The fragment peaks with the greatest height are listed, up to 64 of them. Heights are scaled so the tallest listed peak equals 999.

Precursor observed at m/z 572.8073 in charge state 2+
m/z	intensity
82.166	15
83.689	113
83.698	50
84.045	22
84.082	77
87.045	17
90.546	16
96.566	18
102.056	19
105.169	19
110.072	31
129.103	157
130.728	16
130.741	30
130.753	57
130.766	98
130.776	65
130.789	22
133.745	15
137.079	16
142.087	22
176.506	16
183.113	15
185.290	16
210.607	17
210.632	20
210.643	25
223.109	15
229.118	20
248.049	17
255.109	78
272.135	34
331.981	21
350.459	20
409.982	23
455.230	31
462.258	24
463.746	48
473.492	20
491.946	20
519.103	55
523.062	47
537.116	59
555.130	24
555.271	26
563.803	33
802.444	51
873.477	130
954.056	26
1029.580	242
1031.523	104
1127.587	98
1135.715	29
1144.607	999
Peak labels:
  462.258 y_4
  802.444 y_7 +PSR
  873.477 y_8 +A
  1029.580 y_9 +R
  272.135 b_2 +DR
  463.746 b_8++
  255.109 b_2-NH3
  455.230 b_8-NH3++
  563.803 precursor-H2O++
  1144.607 precursor
  84.082 imm K-NH3
First choice: DRAPSRKDSL
Estimated probability: 0.99
Mods: none
Chemical formula: C46H81N17O17
Calculated monoisotopic mass: 1143.5996 Da
Error: +0.4 ppm
Explained intensity: 53%
From protein: Suppressor of fused homolog (SUFU, Q9UMX1)
Taxon: Homo sapiens
Measured neutral mass: 1143.600 Da
Order not shown by the fragments: P4-R6, K7-D8, S9-L10

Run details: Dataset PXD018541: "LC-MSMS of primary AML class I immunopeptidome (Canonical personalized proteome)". Organism of origin: Homo sapiens. The sample: material: leukemic blasts; clinical group: acute myeloid leukemia; extract: MHC class I peptides. The experiment did not involve protease digestion of the sample. Acquisition was done on Q Exactive HF.